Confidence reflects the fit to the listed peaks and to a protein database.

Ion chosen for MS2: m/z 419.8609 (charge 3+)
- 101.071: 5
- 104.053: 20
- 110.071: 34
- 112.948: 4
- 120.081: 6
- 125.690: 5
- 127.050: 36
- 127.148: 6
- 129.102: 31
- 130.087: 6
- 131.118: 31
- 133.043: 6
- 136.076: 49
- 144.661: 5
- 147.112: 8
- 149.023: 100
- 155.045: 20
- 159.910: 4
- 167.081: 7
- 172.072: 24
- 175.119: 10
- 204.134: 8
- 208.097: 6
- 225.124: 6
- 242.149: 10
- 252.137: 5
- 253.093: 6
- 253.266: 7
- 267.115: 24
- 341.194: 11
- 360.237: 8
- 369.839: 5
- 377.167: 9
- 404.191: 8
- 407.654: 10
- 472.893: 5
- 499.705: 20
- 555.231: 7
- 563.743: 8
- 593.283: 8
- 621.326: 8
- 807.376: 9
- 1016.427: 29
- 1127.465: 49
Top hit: LQMYEHDHGK
Match probability: 99%
PTMs: none
Precursor error: +0.1 ppm
Share of listed intensity explained: 44%
Bond coverage: 5 of 9
From protein: Proteasome subunit beta (NEMVEDRAFT_v1g191787, A7SNR2)
Position in protein: 88-97
Protein's organism: Nematostella vectensis
Measured neutral mass: 1256.561 Da
Peak identities: {"136.076": "Imm-Y", "1127.465": "y9-NH3", "110.071": "Imm-H", "129.102": "y1-H2O", "1016.427": "y8", "104.053": "Imm-M", "499.705": "y8-H2O^2", "341.194": "y3", "242.149": "b2", "204.134": "y2", "563.743": "y9-H2O^2", "147.112": "y1", "593.283": "y5", "130.087": "y1-NH3", "225.124": "b2-NH3", "101.071": "Imm-Q"}

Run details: Sample organism: Nematostella vectensis. The protease used was trypsin. Acquisition was done on Q Exactive. Fragment peaks have been charge-reduced to 1+ wherever their charge could be determined.